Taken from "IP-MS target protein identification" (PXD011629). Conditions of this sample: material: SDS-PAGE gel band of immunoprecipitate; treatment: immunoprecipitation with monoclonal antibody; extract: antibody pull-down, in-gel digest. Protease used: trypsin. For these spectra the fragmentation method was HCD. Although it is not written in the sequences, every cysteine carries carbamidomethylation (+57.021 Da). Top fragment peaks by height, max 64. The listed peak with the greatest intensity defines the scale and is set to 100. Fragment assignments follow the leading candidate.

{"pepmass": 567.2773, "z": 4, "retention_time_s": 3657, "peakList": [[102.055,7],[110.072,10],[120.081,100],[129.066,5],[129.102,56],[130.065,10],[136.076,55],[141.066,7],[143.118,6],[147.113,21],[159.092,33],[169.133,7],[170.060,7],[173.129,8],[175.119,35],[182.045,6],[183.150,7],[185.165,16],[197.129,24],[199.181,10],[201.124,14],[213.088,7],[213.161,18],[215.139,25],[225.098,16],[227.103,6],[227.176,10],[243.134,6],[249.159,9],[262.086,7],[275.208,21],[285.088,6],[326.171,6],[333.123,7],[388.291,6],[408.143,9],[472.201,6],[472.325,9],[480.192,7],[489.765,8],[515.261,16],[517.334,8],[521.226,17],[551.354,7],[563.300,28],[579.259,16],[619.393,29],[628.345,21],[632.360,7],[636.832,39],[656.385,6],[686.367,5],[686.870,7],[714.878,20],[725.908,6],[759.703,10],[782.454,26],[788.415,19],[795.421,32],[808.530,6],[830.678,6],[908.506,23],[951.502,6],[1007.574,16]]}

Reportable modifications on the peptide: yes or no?
Yes. To be listed: oxidation on M5.

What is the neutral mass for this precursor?
It comes to 2265.080 Da, via (m/z − 1.00728) × 4.

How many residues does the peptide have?
18 residues in total.

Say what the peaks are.
175.119 (y1 +R); 656.385 (y5); 489.765 (y8++ +ANH); 563.300 (y9++ +F); 636.832 (y10++ +F); 686.367 (y11++ +V); 714.878 (y12++ +G); 788.415 (y13++ +F); 243.134 (b2 +EI); 102.055 (a1); 215.139 (a2); 326.171 (internal-PDL); 110.072 (H immonium); 120.081 (F immonium); 159.092 (W immonium); 686.870 (y11++ isotope)

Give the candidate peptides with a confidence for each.
EIWDM(ox)FGVFFANHPDLRR (almost certain)

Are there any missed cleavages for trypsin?
The sequence shows 1: after R17.

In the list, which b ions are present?
b2.

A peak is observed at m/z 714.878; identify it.
The signal at m/z 714.878 is annotated y12++: the last 12 residues (GVFFANHPDLRR), charge 2+.